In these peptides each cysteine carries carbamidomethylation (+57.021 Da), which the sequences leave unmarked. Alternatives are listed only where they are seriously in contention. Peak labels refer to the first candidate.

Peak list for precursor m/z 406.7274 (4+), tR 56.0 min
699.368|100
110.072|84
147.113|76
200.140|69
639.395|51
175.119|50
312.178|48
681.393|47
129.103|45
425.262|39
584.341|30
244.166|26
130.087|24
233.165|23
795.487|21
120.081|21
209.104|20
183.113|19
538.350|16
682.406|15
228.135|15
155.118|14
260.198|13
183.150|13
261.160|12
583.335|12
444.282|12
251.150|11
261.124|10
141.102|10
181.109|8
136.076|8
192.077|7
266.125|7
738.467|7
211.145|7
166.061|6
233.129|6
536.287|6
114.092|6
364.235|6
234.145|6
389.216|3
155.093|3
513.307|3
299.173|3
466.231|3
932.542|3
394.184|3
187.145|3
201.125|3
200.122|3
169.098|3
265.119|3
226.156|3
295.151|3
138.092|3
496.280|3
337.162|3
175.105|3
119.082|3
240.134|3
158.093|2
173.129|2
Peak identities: 175.12 y1 +R, 312.18 y2 +H, 425.26 y3 +L, 538.35 y4 +L, 639.40 y5 +T, 738.47 y6 +V, 795.49 y7 +G, 932.54 y8 +H, 228.14 b2 +NL, 299.17 b3 +A, 158.09 y1-NH3, 295.15 y2-NH3, 200.14 a2, 337.16 int. AHQ, 364.24 int. LLH, 394.18 int. HQQ, 110.07 imm H
Interpretation: NLAHQQHGVTLLHR
How sure: high
PTMs: none
Formula: C70H114N26O19
Theoretical neutral mass: 1622.8754 Da
Precursor mass error: +3.2 ppm
Matched intensity: 39%
Protein's organism: Homo sapiens
Observed mass: 1622.880 Da

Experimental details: Derived from Homo sapiens. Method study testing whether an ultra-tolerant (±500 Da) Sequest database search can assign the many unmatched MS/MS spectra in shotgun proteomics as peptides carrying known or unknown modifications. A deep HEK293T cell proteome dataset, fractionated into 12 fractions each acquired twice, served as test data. Conditions of this sample: strain: HEK293T; material: cells; method: Q Exactive, data-dependent MS/MS. The proteins had been digested by trypsin. Fragmentation = HCD.